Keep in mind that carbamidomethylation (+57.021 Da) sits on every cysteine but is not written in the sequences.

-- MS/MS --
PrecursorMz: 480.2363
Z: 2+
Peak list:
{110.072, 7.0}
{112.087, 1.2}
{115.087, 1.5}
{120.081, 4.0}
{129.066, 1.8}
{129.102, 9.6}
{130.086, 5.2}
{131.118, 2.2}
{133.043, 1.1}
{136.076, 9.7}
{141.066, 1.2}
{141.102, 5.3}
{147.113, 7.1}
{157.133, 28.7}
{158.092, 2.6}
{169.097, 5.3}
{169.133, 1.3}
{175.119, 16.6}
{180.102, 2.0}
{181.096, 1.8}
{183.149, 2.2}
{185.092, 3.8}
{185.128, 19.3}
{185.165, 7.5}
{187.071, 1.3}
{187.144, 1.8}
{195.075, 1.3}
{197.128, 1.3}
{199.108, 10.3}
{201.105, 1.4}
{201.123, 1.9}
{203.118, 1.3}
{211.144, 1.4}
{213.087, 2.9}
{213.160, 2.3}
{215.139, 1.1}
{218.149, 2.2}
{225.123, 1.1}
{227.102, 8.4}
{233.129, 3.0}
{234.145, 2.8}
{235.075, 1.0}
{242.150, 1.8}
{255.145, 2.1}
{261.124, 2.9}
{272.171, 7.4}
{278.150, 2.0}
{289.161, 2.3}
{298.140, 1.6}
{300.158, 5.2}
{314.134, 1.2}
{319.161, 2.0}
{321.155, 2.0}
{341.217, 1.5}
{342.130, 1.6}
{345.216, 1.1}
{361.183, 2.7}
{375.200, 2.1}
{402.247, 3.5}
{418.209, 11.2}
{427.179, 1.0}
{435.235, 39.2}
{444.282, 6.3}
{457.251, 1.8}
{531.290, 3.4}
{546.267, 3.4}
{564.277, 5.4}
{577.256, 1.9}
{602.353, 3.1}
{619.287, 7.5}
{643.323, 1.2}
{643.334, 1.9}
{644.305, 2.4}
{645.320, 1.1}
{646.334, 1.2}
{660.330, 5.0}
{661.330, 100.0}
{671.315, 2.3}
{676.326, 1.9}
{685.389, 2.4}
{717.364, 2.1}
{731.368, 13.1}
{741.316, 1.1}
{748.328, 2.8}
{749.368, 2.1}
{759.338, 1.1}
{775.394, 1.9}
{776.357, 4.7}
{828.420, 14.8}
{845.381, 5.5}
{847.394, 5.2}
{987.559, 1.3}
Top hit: MPAEELGGR [90%]
Intensity explained: 13%
Peak labels:
175.119 → y1
289.161 → y3
402.247 → y4
531.290 → y5
660.330 → y6
731.368 → y7
828.420 → y8
671.315 → b6
158.092 → y1-NH3
201.105 → a2
112.087 → immonium R-NH3

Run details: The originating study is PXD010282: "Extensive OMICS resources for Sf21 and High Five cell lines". Species in the dataset: Spodoptera frugiperda and Trichoplusia ni. Cleavage enzyme: trypsin. Multiply charged fragments may be listed at their singly charged m/z, since the data were charge-deconvoluted.